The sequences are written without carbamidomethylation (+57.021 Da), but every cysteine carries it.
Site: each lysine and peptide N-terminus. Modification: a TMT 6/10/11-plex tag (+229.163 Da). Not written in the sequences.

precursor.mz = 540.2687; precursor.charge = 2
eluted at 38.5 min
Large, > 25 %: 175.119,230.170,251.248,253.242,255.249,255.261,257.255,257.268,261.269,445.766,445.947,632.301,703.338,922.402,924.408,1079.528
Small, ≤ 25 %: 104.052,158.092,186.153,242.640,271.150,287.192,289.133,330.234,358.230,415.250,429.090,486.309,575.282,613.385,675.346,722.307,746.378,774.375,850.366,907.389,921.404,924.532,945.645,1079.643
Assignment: GAGCGAAMR
Match confidence: high, 99%
Lower-ranked matches: none close
Chemical formula: C39[13C]4H75N14[15N]O13S2; Matched intensity: 31%; Cleavages seen: 8 of 8; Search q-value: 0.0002; Precursor neutral mass: 1078.523 Da; Residues the ladder does not order: none
Matched peaks:
1079.528  parent
632.301  b5
703.338  b6
230.170  tag ion
175.119  y1
675.346  a6
774.375  b7
330.234  a2
158.092  y1-NH3
289.133  y2-NH3
287.192  b1
104.052  immonium M
746.378  a7
722.307  y7
358.230  b2
575.282  b4
415.250  b3

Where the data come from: The sample analysed here came from Cyprinodon variegatus. Sample conditions: run type: fraction series; material: liver; sex: male; TMT mix: 5 ethinyl estradiol 100 ng/L pools and 5 solvent control (DMSO) pools; time: 7 days exposure. Proteolysis: trypsin. Instrument: LTQ Orbitrap Elite.